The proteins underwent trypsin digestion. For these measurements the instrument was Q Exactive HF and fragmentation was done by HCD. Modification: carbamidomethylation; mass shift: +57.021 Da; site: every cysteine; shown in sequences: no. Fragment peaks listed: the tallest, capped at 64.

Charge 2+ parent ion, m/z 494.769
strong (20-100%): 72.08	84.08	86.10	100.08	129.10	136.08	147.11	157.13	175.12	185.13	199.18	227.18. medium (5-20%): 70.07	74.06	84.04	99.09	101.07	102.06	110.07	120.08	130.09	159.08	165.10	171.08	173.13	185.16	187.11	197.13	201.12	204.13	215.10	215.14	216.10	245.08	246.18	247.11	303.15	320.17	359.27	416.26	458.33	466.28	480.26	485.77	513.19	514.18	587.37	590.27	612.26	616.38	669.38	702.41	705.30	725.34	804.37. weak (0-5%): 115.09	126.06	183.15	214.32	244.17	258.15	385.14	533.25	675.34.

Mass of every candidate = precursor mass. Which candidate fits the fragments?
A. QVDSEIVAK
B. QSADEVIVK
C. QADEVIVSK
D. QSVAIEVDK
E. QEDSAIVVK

Which one? B, QSADEVIVK. Counting the matched b and y ions gives 1 for A, 7 for B, 1 for C, 2 for D and 3 for E.

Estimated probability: 0.99
Fragment matches:
147.11  y1
246.18  y2
359.27  y3
458.33  y4
587.37  y5
702.41  y6
216.10  b2
129.10  y1-H2O
130.09  y1-NH3
385.14  b4-NH3
513.19  b5-H2O
514.18  b5-NH3
612.26  b6-H2O
725.34  b7-H2O
101.07  a1
485.77  prec-H2O^2
72.08  V immonium
84.04  E-H2O immonium
84.08  K-NH3 immonium
86.10  L/I immonium
102.06  E immonium